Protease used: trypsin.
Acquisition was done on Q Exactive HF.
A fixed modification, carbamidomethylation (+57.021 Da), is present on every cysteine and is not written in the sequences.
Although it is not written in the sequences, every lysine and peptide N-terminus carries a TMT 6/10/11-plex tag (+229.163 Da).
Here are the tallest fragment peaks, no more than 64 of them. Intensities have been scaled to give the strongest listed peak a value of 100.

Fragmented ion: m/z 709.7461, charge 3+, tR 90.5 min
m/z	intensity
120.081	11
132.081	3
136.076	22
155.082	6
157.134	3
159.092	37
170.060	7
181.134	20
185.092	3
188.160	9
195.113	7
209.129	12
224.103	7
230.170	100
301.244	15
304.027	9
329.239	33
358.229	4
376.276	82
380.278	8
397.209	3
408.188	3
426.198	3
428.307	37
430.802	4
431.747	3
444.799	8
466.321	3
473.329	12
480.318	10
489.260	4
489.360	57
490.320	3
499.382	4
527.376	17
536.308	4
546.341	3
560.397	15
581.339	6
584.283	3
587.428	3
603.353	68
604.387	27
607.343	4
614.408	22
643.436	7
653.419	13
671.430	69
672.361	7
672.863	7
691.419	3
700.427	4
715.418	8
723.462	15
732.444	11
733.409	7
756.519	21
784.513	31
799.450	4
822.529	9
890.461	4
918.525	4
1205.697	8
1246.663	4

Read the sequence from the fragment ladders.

Neutral precursor mass: 2126.216 Da, from m/z 709.7461 at charge 3+.

y series, read from the C-terminus, beginning at water plus a proton (19.018):
y1 376.276: +357.258 = K(+229.16)
y2 489.360: +113.084 = L/I
y3 604.387: +115.027 = D
y4 732.444: +128.057 = Q
y5 918.525: +186.081 = W
y ion 1246.663: +328.138 = a gap, not read here
From the last y ion to the whole peptide (MH+): 880.56 = a gap, not read here

The b series goes from the N-terminus, and its starting value is a proton (1.007):
b1 329.239: +328.232 = V with the terminal +229.16
b2 428.307: +99.068 = V
b3 527.376: +99.069 = V
b4 614.408: +87.032 = S
b5 671.430: +57.022 = G
b6 784.513: +113.083 = L/I

Joining the ladders at b 784.513 and y 1246.663: 97.06 = P

What the steps support is VVVSGLP<gap 328.138>WQDLK; they leave the rest open. L stands for leucine or isoleucine, which have the same mass.

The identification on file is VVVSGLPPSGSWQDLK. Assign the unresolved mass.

- PSGS: calculated 328.138, observed 328.138
Peptide mass: 2126.214 Da (calculated).

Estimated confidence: confident
Peak assignments: {"cleaved tag": 230.170, "y1": 376.276, "b5": 671.430, "y2": 489.360, "b2": 428.307, "immonium W": 159.092, "b1": 329.239, "b6": 784.513, "y3": 604.387, "b4": 614.408, "a6": 756.519, "b3": 527.376, "a1": 301.244, "b5-18": 653.419, "y4": 732.444, "y4-17": 715.418, "y10^2+ isotope": 672.863, "y10^2+": 672.361, "int(PP)": 195.113, "a5": 643.436, "y5": 918.525, "a3": 499.382, "y9": 1246.663, "int(PPSGS)": 426.198, "int(PS)": 185.092}
Probably mixed in: KTVTAMDVVYALK, 3+, precursor 709.44. Ions: y3 560.397, y4 723.462, y5 822.529, b7 1205.697